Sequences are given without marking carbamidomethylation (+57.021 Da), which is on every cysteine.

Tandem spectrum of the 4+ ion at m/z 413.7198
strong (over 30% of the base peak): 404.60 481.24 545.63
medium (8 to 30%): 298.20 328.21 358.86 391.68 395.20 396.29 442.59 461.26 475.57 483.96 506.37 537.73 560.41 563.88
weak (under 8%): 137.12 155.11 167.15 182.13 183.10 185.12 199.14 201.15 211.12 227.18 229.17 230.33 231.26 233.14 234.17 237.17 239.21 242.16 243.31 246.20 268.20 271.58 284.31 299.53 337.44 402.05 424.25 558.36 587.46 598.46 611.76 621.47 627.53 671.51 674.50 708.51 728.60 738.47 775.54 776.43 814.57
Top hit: QVVDK[Label:13C(6)15N(2)]LFSEHFER[Label:13C(6)15N(4)]
P(correct): 99%
PTMs: a heavy SILAC label on K5 and a heavy SILAC label on R13
Formula: C62[13C]12H112N14[15N]6O22
Mass error: +1.0 ppm
Bonds covered: 6 of 12
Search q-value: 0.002
Fragment ions: 185.12 y1; 231.26 y3++; 337.44 b6-H2O++; 404.60 y9+++; 424.25 b4-H2O; 442.59 b4 or y10+++; 461.26 y3; 481.24 y7++; 537.73 y8++; 560.41 b5-H2O; 587.46 b10-H2O++; 598.46 y4

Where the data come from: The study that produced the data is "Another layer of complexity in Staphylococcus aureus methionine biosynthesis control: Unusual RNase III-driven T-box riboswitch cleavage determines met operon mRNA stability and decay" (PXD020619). This sample is of Staphylococcus aureus subsp. aureus str. Newman origin. Sample conditions: strain: Newman; material: cells; medium: chemically defined medium without methionine; treatment: methionine addition after methionine deprivation; dose: 10 mM methionine. Enzyme: trypsin. Fragment masses are of low resolution, good to about 0.5 m/z.